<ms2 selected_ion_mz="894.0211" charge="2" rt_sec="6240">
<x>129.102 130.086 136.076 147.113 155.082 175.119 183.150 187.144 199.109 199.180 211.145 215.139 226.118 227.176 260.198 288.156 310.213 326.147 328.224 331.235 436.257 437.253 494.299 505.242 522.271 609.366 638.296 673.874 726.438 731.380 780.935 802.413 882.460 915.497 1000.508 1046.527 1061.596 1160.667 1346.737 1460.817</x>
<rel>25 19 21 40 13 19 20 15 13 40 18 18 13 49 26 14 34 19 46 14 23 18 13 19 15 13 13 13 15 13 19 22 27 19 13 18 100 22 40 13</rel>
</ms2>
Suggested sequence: ILTLGEVPKDQVYALK (prob. 0.99)
Chemical formula: C83H139N19O24; Mass error: +2.0 ppm; Backbone bonds with an ion: 9 of 15; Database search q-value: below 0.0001; Species: Mus musculus
Annotation:
  129.102 y1-H2O
  130.086 y1-NH3
  136.076 imm Y
  147.113 y1
  187.144 int LT-CO
  199.180 a2
  215.139 int LT
  227.176 b2
  260.198 y2
  310.213 b3-H2O
  328.224 b3
  331.235 y3
  494.299 y4
  609.366 b6-H2O
  673.874 y12++
  726.438 b7
  780.935 y14++
  1061.596 y9
  1160.667 y10
  1346.737 y12

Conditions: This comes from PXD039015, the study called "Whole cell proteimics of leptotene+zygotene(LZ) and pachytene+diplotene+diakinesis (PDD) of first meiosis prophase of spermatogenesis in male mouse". Sample: Mus musculus. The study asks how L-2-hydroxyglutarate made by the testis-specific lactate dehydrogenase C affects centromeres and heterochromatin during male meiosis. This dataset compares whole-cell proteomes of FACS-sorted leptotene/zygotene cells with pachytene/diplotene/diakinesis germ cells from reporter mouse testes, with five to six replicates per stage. Cleavage enzyme: trypsin. Precursors were fragmented using HCD; instrument: Q Exactive Plus.